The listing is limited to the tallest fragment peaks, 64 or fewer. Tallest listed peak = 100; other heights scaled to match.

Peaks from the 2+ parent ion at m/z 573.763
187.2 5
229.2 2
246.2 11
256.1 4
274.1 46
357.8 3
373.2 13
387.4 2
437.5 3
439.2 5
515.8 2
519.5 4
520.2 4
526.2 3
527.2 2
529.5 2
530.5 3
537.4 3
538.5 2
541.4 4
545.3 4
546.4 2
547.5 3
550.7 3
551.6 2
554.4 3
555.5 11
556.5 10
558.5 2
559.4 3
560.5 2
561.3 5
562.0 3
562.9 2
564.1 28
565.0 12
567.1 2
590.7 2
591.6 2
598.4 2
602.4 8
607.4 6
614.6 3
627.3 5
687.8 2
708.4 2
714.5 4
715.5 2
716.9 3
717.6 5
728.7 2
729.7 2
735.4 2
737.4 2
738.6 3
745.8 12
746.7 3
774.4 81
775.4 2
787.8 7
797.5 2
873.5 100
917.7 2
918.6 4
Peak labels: 439.2 [y3 +YTR], 602.4 [y4 +Y], 774.4 [y6 +GD], 873.5 [y7 +V], 274.1 [b2 +SW], 373.2 [b3 +V], 545.3 [b5 +GD], 708.4 [b6 +Y], 256.1 [b2-H2O], 527.2 [b5-H2O], 246.2 [a2], 775.4 [y6 isotope]
Candidate: SWVGDYYTR (0.99)
Modifications: none | Bond coverage: 4 of 8 | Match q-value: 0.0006 | Stretches of unproven order: S1-W2, G4-D5, Y7-R9

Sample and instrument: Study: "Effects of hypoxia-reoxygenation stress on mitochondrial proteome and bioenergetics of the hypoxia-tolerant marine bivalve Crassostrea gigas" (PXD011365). The biological material was derived from Magallana gigas. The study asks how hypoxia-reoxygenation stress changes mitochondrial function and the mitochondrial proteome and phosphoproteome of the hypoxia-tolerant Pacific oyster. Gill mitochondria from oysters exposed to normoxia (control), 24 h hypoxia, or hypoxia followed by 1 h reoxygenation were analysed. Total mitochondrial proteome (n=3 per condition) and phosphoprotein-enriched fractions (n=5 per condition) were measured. Proteins were proteolysed with trypsin. Fragmentation was carried out by CID. Fragments were measured at unit resolution, so match them within 0.5 m/z.